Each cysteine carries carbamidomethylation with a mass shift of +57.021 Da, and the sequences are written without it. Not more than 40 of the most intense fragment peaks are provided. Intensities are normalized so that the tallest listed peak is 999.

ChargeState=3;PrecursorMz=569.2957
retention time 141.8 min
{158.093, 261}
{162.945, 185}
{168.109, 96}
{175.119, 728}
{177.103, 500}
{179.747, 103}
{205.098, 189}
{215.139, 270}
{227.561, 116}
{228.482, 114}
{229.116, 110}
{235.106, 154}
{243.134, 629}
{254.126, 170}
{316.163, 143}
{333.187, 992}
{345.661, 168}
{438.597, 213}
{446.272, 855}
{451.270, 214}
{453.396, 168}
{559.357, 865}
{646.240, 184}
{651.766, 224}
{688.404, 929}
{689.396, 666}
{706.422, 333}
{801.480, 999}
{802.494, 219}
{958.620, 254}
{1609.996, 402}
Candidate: GFGTDENAIIELLGTR
ID confidence: 90%
Modified residues: none
Chemical formula: C74H120N20O26
Share of listed intensity explained: 64%
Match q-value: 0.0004
Precursor neutral mass: 1704.865 Da
Stretches of unproven order: G1-F2, G3-I9, G14-T15
Fragment annotation:
175.12 → y1
333.19 → y3
446.27 → y4
559.36 → y5
688.40 → y6
801.48 → y7
205.10 → b2
158.09 → y1-NH3
316.16 → y3-NH3
177.10 → a2
215.14 → internal-IE-CO
243.13 → internal-IE

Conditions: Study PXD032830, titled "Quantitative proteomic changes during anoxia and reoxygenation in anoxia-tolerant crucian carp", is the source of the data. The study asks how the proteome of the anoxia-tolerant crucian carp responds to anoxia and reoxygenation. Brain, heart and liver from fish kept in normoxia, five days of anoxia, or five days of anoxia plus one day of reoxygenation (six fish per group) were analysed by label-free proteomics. Sample conditions: organism: Carassius carassius. Protein digestion was performed with trypsin. Acquisition was done on Q Exactive.